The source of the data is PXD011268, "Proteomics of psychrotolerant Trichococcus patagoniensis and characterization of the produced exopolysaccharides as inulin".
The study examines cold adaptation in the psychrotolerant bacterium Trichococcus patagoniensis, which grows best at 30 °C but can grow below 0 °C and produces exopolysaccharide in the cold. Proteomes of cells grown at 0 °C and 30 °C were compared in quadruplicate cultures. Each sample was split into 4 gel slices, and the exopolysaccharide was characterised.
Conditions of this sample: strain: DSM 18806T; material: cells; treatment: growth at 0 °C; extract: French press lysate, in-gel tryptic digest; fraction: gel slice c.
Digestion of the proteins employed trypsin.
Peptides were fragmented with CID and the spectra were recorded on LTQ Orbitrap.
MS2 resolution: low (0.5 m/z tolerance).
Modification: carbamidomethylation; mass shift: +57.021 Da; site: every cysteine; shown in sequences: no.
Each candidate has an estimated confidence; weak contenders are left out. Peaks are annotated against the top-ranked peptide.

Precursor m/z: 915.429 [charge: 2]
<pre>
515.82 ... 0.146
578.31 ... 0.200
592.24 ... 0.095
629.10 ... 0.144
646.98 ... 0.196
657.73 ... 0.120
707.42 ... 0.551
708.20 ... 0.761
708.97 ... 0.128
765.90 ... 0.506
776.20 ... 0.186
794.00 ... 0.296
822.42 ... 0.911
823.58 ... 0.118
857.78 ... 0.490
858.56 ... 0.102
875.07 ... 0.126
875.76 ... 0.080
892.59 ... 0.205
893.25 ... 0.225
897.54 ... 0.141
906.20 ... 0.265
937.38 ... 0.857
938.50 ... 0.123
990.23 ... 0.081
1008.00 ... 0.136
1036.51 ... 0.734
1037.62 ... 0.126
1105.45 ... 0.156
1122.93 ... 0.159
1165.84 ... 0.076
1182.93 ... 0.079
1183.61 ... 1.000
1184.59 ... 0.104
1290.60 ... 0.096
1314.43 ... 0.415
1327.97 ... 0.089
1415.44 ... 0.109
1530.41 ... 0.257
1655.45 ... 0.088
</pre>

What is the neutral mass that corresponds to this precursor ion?
With 1.00728 as the proton mass, (m/z − 1.00728) × 2 = 1828.843 Da.

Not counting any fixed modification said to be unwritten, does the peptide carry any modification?
No reportable modification.

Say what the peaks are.
578.31 -> y5, 707.42 -> y6 +E, 937.38 -> y8 +DD, 1036.51 -> y9 +V, 1183.61 -> y10 +F, 592.24 -> y10++, 1314.43 -> y11 +M, 657.73 -> y11++, 1415.44 -> y12 +T, 708.20 -> y12++, 1530.41 -> y13 +D, 765.90 -> y13++, 857.78 -> y15++ +AI, 646.98 -> b6, 794.00 -> b7 +F, 893.25 -> b8 +V, 1655.45 -> b15, 629.10 -> b6-H2O, 776.20 -> b7-H2O, 990.23 -> b9-H2O, 1105.45 -> b10-H2O, 822.42 -> y7 or y14++, 906.20 -> parent-H2O++, 938.50 -> y8 isotope, 1037.62 -> y9 isotope, 1184.59 -> y10 isotope

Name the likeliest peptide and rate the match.
DAIDTMFVDDEGAKFR
Posterior probability: 0.99
Could also be: none

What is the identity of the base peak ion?
The signal at m/z 1183.61 is annotated y10: the last 10 residues (FVDDEGAKFR), charge 1+.

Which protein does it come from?
GTPase Der (der, A0A2T5ILJ8), residues 212 to 227.

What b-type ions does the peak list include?
b6, b7, b8 and b15.